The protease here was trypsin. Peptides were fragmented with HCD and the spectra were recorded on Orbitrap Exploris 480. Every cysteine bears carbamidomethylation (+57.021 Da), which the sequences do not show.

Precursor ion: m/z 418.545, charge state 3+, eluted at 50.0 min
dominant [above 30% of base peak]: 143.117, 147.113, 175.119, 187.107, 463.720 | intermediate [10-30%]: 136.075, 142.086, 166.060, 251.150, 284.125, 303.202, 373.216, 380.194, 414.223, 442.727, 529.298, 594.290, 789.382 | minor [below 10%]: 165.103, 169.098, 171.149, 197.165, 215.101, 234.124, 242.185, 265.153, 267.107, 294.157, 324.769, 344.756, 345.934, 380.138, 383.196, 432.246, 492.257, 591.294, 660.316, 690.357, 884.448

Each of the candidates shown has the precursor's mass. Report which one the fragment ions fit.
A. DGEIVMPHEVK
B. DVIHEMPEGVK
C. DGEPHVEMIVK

B, which is DVIHEMPEGVK. Counting the matched b and y ions gives 1 for A, 9 for B and 1 for C.

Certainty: almost certain
Peak annotations: 187.107 a_2+; 463.720 y_8++; 147.113 y_1+; 529.298 y_5+; 251.150 IH internal; 789.382 y_7+; 303.202 y_3+; 284.125 PEG internal; 380.194 IHE internal; 594.290 b_5+; 265.153 y_5++; 432.246 y_4+; 215.101 b_2+; 267.107 HE internal